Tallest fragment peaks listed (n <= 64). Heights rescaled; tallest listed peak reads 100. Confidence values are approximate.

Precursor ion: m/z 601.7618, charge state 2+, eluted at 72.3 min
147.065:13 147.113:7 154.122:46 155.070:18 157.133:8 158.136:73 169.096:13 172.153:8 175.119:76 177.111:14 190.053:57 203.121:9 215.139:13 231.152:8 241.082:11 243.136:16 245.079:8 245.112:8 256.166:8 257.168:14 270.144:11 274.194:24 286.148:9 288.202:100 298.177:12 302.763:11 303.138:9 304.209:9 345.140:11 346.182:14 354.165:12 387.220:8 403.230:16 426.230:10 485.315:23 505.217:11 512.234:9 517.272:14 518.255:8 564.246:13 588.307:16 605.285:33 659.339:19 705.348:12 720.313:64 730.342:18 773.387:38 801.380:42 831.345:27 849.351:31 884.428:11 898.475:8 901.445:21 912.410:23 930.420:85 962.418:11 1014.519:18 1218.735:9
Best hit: (-17.03)-QELEDSDDIR, 99%
PTMs: cyclisation to pyroglutamate on the N-terminus | Theoretical neutral mass: 1201.5099 Da | Error: -0.7 ppm | Share of listed intensity explained: 30% | Bond coverage: 8 of 9 | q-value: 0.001 | Protein: Golgi apparatus protein 1 (CHLRE_12g503500v5, A0A2K3D338) | Measured neutral mass: 1201.509 Da
Labelled peaks: y(2)+ = 288.202, y(1)+ = 175.119, y(6)+ = 720.313, y(5)+ = 605.285, y(7)+ = 849.351, y(7)-H2O+ = 831.345, y(3)+ = 403.230, b(3)+ = 354.165, b(2)+ = 241.082, y(4)+ = 518.255

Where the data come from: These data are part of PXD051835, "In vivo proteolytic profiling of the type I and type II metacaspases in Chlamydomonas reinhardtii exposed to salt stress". Species sampled: Chlamydomonas reinhardtii. The study maps in vivo protease substrates of the two metacaspases (type I and type II) of the green alga Chlamydomonas reinhardtii under standard conditions and salt stress. Wild type and each metacaspase mutant were differentially labelled at protein N-termini, mixed 1:1, and N-terminal peptides enriched, giving four mixed samples (two mutants by two conditions). Proteolysis was carried out with trypsin. Instrument used: Q Exactive HF. Fragmentation used: HCD.